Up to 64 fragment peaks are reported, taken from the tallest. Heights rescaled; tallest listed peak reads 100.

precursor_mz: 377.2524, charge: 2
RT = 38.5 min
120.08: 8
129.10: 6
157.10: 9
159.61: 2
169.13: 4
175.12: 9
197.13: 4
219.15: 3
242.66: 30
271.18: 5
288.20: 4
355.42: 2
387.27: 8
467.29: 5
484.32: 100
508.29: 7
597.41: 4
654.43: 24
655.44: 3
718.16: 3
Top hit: VGIPVLR (prob. 0.99)
Modifications: none
Formula: C35H64N10O8
Precursor mass error: -0.8 ppm
From protein: UNC-45 (unc-45, G5EG62)
Order not fixed by the main ion series: none
Peak annotations: 484.32 [y4]; 242.66 [y4^2]; 654.43 [y6]; 157.10 [b2]; 175.12 [y1]; 387.27 [y3]; 129.10 [a2]; 467.29 [y4-17]; 271.18 [y2-17]; 288.20 [y2]; 597.41 [y5]; 169.13 [PV-28 internal]; 197.13 [PV internal]

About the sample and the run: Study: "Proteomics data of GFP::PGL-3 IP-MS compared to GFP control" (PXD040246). Sample organism: Caenorhabditis elegans. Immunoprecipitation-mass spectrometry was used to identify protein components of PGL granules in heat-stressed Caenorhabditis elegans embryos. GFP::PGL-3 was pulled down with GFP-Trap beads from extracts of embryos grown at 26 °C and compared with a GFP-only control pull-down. Experimental condition: material: embryos; treatment: heat stress (26 °C); extract: GFP-Trap immunoprecipitation. The enzyme used for digestion was trypsin. Fragment spectra were generated by HCD and measured on Orbitrap Exploris 480.